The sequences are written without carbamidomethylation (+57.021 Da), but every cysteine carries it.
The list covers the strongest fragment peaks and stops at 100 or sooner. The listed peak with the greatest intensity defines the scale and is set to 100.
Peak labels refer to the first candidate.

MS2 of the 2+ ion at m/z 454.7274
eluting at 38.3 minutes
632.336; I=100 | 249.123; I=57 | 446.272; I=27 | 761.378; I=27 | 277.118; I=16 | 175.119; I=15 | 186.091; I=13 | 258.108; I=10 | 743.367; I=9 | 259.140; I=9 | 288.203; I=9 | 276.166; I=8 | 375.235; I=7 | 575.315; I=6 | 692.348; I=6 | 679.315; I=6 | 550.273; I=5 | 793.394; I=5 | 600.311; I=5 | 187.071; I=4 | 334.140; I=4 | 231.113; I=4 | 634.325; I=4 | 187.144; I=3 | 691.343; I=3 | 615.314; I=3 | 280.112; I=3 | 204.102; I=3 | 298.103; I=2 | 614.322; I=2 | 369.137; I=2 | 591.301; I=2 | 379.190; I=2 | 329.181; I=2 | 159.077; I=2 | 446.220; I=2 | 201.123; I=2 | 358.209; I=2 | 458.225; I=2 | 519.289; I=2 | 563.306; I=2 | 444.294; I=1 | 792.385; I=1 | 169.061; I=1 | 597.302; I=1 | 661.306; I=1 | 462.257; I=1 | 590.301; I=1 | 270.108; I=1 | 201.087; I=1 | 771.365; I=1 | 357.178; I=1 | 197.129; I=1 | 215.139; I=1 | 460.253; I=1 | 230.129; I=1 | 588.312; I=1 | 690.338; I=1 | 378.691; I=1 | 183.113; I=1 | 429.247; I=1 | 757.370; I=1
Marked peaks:
159.077	EG-28 internal
169.061	EG-18 internal
175.119	y1
183.113	VT-18 internal
187.071	EG internal
201.087	EA internal
201.123	VT internal
249.123	a2
258.108	GEA internal
259.140	y2-17
276.166	y2
277.118	b2
334.140	b3
357.178	GEAV internal
358.209	y3-17
375.235	y3
429.247	y4-17
446.272	y4
575.315	y5
614.322	y6-18
615.314	y6-17
632.336	y6
743.367	y7-18
761.378	y7
Ranked matches:
  FEGEAVTR (99%)
Modified residues: none
Error: +0.3 ppm
Share of listed intensity explained: 75%
Backbone bonds with an ion: 7 of 7
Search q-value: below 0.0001
Taxon: Pseudomonas aeruginosa
Order not shown by the fragments: none

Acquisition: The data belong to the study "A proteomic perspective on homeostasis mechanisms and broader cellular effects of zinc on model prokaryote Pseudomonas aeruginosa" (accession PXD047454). The sample was obtained from Pseudomonas aeruginosa PAO1. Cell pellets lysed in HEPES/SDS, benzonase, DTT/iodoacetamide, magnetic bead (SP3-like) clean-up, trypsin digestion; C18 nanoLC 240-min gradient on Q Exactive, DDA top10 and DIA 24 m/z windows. Recorded for this sample: material: cells; medium: M9 minimal medium; time: 16 h (mid-log phase). The protease here was trypsin. The instrument used was Q Exactive.